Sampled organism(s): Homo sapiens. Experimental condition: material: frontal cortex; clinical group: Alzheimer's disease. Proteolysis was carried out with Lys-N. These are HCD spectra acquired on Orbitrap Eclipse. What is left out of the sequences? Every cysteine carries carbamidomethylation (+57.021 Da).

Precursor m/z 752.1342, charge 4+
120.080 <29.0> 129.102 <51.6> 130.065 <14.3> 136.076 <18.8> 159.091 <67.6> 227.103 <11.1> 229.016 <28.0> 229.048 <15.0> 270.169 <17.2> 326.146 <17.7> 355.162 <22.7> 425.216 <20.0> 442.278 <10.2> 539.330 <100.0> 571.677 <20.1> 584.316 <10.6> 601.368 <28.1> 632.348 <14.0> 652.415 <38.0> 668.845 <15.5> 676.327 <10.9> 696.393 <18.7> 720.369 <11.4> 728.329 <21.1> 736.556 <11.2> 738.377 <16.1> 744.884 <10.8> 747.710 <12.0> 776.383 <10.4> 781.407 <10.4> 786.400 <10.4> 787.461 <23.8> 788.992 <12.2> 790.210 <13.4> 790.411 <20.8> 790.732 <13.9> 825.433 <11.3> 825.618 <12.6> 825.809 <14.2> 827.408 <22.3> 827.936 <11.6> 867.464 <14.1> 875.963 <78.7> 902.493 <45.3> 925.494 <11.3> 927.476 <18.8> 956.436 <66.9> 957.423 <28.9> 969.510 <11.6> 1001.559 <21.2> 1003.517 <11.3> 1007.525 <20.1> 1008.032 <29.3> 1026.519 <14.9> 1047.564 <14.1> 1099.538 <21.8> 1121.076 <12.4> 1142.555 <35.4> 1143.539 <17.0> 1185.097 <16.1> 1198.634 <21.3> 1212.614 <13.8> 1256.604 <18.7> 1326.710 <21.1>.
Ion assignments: y(4) (442.28), y(5) +P (539.33), y(5)²⁺ (270.17), y(6) +I (652.42), y(8) +CD (927.48), y(11) +TAV (1198.63), y(12) +K (1326.71), y(16)²⁺ (875.96), y(16)³⁺ (584.32), b(6) (728.33), b(7) +V (827.41), b(8) +E (956.44), y(16)-NH3²⁺ (867.46), b(2)-NH3 (227.10), internal PNN (326.15), internal PNNV (425.22), imm F (120.08), imm Y (136.08), imm W (159.09)
Peptide candidates: {"KN[Deamidated]SSYFVEWIPNNVKTAVCDIPPRGL": "90%"}
Mods: deamidation on N2
Chemical formula: C136H209N35O40S
Mass error: -1.3 ppm
Intensity explained: 43%
Cleavages seen: 10 of 25
Neutral mass: 3004.508 Da
Residues whose order the peaks leave open: K1-F6, W9-I10, P11-V14, T16-V18, C19-D20, P23-L26